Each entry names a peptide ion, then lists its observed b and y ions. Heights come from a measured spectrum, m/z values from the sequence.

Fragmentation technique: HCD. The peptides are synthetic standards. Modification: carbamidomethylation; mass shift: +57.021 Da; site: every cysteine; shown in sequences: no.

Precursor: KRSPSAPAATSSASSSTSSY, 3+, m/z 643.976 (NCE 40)
- 182.081[100] [y1]
- 269.113[53] [y2]
- 285.203[3] [b2]
- 314.182[5] [b6^2]
- 356.145[4] [y3]
- 362.709[10] [b7^2]
- 372.235[2] [b3]
- 398.227[16] [b8^2]
- 433.746[17] [b9^2]
- 457.193[1] [y4]
- 484.270[11] [b10^2]
- 527.786[9] [b11^2]
- 556.320[2] [b5]
- 571.302[12] [b12^2]
- 606.820[17] [b13^2]
- 627.357[33] [b6]
- 650.336[11] [b14^2]
- 693.852[5] [b15^2]
- 724.410[2] [b7]
- 737.368[2] [b16^2]
- 787.892[1] [b17^2]
- 795.447[11] [b8]
- 831.408[1] [b18^2]
- 866.484[12] [b9]
- 967.532[4] [b10]
- 1054.564[2] [b11]
- 1141.596[2] [b12]
- 1212.633[2] [b13]

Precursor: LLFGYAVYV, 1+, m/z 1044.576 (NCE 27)
- 227.175[11] [b2]
- 281.150[11] [y2]
- 431.265[13] [b4]
- 594.329[23] [b5]
- 665.366[89] [b6]
- 764.434[100] [b7]
- 818.408[9] [y7]
- 927.497[28] [b8]

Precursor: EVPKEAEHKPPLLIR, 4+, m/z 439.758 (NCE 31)
- 175.119[30] [y1]
- 229.118[9] [b2]
- 288.203[40] [y2]
- 306.216[11] [y5^2]
- 325.215[5] [y8^3]
- 326.171[3] [b3]
- 354.742[80] [y6^2]
- 401.287[90] [y3]
- 418.789[6] [y7^2]
- 434.922[2] [y11^3]
- 477.621[4] [y12^3]
- 487.319[9] [y8^2]
- 509.972[42] [y13^3]
- 514.371[17] [y4]
- 551.840[1] [y9^2]
- 573.301[11] [b10^2]
- 587.359[5] [y10^2]
- 611.424[37] [y5]
- 651.880[18] [y11^2]
- 678.370[2] [b12^2]
- 708.477[100] [y6]
- 715.928[18] [y12^2]
- 836.572[5] [y7]